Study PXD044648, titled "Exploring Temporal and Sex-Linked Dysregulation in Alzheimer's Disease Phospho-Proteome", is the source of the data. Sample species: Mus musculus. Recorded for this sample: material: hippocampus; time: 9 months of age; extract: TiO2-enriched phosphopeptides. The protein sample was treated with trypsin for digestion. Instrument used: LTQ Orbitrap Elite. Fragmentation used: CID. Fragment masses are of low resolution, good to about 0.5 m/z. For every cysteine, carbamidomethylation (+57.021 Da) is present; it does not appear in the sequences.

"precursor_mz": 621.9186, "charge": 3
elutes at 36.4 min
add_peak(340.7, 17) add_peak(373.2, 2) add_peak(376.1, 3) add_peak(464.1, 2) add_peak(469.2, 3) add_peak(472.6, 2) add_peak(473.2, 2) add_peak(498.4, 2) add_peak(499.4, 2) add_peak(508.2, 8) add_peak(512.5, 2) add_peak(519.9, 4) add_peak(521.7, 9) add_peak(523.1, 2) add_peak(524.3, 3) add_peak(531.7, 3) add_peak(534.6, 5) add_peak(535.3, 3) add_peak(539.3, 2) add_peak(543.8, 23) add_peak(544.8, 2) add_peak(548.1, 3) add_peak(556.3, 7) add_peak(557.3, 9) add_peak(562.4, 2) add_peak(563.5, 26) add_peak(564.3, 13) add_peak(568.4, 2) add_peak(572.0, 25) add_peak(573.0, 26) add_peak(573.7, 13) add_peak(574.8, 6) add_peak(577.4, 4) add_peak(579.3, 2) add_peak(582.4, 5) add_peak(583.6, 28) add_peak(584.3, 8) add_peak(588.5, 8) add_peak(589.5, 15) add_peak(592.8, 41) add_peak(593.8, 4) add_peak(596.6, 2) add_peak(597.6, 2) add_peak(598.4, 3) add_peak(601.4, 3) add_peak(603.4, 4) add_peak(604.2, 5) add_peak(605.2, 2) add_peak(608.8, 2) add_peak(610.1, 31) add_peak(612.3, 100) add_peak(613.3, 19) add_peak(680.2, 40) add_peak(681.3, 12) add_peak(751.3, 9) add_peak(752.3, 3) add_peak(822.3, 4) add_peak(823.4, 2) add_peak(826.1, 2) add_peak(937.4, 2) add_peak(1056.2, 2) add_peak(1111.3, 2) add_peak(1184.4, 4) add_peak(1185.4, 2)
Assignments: 340.7 [y6++]; 376.1 [y7++]; 508.2 [b11-H3PO4++]; 519.9 [y10++]; 521.7 [b10++]; 543.8 [b12-H3PO4++]; 556.3 [b6-H3PO4]; 557.3 [b11++]; 582.4 [y6-H3PO4]; 583.6 [b12-H2O++ or y5]; 589.5 [p-H3PO4+++]; 592.8 [b12++]; 680.2 [y6]; 681.3 [y6 isotope]; 751.3 [y7]; 752.3 [y7 isotope]; 822.3 [y8]; 823.4 [y8 isotope]; 826.1 [b8]; 937.4 [y9]; 1184.4 [b12]; 1185.4 [b12 isotope]
Ranked matches:
- KEGDGS[+79.9663]ATTDAAPATS[+79.9663]PK - low, 55%
- KEGDGSAT[+79.9663]TDAAPATS[+79.9663]PK - very low, 25%